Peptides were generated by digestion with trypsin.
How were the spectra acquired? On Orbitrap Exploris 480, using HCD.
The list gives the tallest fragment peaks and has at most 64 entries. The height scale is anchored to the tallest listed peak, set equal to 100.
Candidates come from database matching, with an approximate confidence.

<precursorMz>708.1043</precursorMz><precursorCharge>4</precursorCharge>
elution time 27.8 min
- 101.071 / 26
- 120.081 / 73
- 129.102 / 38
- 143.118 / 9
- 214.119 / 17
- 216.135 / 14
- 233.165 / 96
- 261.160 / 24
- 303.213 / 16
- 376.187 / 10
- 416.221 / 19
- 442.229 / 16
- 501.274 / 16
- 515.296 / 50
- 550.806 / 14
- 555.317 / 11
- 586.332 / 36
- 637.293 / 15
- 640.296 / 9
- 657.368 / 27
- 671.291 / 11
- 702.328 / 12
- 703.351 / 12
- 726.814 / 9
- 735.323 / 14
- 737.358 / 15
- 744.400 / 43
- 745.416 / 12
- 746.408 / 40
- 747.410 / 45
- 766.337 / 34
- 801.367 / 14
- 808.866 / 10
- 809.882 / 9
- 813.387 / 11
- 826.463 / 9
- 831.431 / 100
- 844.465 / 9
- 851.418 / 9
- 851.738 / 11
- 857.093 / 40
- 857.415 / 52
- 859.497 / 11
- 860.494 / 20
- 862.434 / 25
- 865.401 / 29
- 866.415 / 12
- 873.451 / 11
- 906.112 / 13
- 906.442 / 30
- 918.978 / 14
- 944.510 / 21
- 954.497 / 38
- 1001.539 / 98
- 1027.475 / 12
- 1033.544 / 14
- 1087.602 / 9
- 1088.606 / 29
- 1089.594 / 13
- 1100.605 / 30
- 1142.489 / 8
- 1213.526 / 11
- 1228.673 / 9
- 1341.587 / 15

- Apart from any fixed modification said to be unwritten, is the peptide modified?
  No, none.

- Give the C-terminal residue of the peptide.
  The residue is lysine (K).

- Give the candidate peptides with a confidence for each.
  1. LFDNMNDRPLADAQQVGISSAAPDRK [almost certain, 99%]

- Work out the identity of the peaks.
  303.213 is y2, 515.296 is y4, 586.332 is y5, 657.368 is y6, 744.400 is y7, 831.431 is y8, 416.221 is y8^2, 944.510 is y9, 1001.539 is y10, 501.274 is y10^2, 1100.605 is y11, 550.806 is y11^2, 1228.673 is y12, 857.093 is y24^3, 906.112 is y25^3, 261.160 is b2, 376.187 is b3, 735.323 is b6, 801.367 is b14^2, 865.401 is b15^2, 129.102 is y1-H2O, 233.165 is a2, 101.071 is Q immonium, 120.081 is F immonium, 906.442 is y25^3 iso1

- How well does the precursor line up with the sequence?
  Theoretical m/z = 708.1042, thus error = +0.2 ppm.